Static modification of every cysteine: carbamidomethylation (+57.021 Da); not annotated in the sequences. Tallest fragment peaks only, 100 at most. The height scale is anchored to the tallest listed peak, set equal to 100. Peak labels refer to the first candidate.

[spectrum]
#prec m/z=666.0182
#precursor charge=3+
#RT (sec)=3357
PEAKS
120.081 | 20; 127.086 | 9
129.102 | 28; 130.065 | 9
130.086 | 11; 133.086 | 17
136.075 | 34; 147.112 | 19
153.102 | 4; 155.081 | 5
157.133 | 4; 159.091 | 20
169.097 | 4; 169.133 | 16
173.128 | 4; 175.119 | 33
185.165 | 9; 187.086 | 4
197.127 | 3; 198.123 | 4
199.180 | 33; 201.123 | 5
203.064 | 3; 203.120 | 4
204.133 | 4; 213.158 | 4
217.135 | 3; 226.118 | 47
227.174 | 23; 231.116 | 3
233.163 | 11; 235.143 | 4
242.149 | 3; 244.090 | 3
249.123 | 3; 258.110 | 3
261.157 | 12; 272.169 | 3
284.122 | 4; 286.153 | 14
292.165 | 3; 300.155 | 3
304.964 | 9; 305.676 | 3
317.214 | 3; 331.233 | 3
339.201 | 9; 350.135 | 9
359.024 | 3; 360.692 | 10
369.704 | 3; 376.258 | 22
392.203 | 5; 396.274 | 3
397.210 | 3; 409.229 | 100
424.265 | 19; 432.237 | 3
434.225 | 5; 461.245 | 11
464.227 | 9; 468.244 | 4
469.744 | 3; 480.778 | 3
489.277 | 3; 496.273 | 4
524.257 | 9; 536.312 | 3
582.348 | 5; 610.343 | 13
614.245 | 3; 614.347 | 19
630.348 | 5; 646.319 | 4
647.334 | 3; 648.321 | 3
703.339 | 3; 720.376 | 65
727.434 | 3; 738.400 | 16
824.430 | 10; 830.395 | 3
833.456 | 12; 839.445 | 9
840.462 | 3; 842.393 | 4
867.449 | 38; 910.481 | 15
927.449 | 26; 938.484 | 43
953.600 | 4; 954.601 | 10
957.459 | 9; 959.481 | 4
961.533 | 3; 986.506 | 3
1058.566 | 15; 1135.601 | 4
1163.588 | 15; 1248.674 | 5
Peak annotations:
175.119	y1
409.229	y3
524.257	y4
720.376	y6
360.692	y6²⁺
833.456	y7
1058.566	y9
424.265	b4
610.343	b5
305.676	b5²⁺
738.400	b6
369.704	b6²⁺
867.449	b7
434.225	b7²⁺
938.484	b8
469.744	b8²⁺
1163.588	b10
392.203	y3-NH3
703.339	y6-NH3
582.348	a5
839.445	a7
910.481	a8
1135.601	a10
339.201	internal PQL
159.091	W immonium
ID: RGPIWQEAPQLPVDPHR
Confidence: 99%
Modified residues: none | Elemental formula: C90H138N28O24 | Calculated mass: 1995.0439 Da | Precursor error: -5.6 ppm | Backbone bonds with an ion: 10 of 16 | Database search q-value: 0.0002 | Neutral mass: 1995.033 Da | Residues whose order the peaks leave open: R1-I4, P9-Q10, P12-V13, P15-H16

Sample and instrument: organism=Mus musculus. Sample conditions: material: male germ cells; fraction: fraction 4. The proteins underwent trypsin digestion. Setup: Q Exactive HF, HCD.